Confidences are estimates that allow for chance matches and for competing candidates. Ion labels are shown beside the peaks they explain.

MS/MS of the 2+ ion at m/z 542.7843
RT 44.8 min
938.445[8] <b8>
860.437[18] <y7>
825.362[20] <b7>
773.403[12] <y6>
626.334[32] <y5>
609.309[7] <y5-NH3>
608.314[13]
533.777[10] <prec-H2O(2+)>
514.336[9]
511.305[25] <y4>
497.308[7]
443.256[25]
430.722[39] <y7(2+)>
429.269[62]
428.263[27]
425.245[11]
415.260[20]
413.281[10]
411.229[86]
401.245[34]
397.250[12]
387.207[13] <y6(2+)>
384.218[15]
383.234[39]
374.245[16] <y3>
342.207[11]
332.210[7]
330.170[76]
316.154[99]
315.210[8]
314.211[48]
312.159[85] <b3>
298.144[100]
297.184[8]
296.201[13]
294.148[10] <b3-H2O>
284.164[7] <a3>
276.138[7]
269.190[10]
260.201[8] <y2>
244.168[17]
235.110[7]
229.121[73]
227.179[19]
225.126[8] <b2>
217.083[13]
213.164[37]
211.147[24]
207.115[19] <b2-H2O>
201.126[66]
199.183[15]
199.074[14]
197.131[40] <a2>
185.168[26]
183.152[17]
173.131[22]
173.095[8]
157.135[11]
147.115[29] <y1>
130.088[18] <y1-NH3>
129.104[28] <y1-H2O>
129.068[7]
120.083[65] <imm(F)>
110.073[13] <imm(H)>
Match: [Gln->pyro-Glu]-QISFDHNLK
Assignment confidence: near certain, 99%
Explained intensity: 32% | Order not shown by the fragments: Q1-I2

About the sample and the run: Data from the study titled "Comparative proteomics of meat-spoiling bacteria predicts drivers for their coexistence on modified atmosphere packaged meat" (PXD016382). Sample details: material: bacterial cells; medium: meat simulation medium; time: exponential growth phase. Digest: trypsin. Measured on Q Exactive HF-X (HCD).